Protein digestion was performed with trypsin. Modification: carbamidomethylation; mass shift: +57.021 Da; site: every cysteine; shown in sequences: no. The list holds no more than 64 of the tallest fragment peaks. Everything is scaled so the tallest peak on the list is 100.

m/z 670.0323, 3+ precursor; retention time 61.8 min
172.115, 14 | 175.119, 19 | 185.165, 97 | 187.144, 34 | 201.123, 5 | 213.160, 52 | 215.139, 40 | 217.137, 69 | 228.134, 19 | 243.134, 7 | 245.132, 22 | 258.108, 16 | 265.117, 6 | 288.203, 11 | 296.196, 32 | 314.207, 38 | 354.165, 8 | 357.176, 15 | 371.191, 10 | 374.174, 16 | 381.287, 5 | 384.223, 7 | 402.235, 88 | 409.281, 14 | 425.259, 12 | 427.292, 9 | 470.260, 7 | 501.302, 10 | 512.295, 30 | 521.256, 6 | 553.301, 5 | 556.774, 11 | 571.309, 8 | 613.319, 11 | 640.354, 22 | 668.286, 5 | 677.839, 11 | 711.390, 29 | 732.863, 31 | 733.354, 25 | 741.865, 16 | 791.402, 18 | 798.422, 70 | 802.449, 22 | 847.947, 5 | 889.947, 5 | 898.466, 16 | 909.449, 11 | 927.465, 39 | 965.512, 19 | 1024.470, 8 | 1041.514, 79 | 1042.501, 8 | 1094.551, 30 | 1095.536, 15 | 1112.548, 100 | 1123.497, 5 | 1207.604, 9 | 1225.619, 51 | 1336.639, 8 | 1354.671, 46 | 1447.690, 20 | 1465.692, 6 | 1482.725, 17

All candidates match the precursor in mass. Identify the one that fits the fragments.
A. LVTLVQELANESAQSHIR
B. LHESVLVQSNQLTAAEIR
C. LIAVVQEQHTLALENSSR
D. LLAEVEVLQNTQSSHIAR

A, that is, LVTLVQELANESAQSHIR.

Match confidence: 99%
Peaks accounted for: 1112.548 [y10]; 185.165 [a2]; 1041.514 [y9]; 798.422 [y7]; 213.160 [b2]; 1225.619 [y11]; 1354.671 [y12]; 215.139 [int(TL)]; 927.465 [y8]; 314.207 [b3]; 187.144 [int(TL-CO)]; 296.196 [b3-H2O]; 732.863 [y13-H2O²⁺]; 512.295 [y4]; 711.390 [y6]; 733.354 [y13-NH3²⁺]; 640.354 [y5]; 228.134 [int(VQ)]; 175.119 [y1]; 791.402 [y14²⁺]; 1482.725 [y13]; 258.108 [int(QE)]; 898.466 [y16²⁺]; 741.865 [y13²⁺]; 357.176 [int(VQE)]; 409.281 [b4-H2O]; 425.259 [y3]; 677.839 [y12²⁺]; 909.449 [y8-H2O]; 288.203 [y2]; 613.319 [y11²⁺]; 556.774 [y10²⁺]; 371.191 [int(QEL)]; 1207.604 [y11-H2O]; 427.292 [b4]; 1024.470 [y9-NH3]; 470.260 [int(LVQE)]; 243.134 [int(EL)]; 521.256 [y9²⁺]; 1465.692 [y13-NH3]; 201.123 [int(VT)]; 847.947 [y15²⁺]; 889.947 [y16-NH3²⁺]